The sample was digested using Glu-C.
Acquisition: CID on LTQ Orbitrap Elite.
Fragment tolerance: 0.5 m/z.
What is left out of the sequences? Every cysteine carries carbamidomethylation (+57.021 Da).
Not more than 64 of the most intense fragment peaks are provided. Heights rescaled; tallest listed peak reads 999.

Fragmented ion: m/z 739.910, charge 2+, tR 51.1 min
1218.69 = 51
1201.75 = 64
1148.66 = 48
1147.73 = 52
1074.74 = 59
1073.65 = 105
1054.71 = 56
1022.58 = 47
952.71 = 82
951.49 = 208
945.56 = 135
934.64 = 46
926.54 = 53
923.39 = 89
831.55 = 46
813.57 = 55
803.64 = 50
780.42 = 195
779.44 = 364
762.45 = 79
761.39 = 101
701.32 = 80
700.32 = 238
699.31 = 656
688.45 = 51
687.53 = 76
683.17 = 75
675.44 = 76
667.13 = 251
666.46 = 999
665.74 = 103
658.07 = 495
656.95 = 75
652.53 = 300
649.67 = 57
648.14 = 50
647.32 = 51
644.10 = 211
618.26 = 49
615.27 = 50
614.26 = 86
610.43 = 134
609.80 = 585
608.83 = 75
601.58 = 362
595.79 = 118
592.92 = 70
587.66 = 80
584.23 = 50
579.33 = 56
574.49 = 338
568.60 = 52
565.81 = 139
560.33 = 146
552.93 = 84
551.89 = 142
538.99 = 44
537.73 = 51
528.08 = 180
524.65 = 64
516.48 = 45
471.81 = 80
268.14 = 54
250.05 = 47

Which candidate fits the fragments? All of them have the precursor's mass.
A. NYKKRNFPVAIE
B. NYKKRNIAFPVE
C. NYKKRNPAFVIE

A

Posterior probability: 0.99
Peak labels:
a2	250.05
y5	528.08
b9++	574.49
y10++	601.58
b10++	609.80
b11++	666.46
y6	675.44
b7-NH3	934.64
y8	945.56
b7	951.49
y9	1073.65
y9 iso1	1074.74
b9	1147.73
b10	1218.69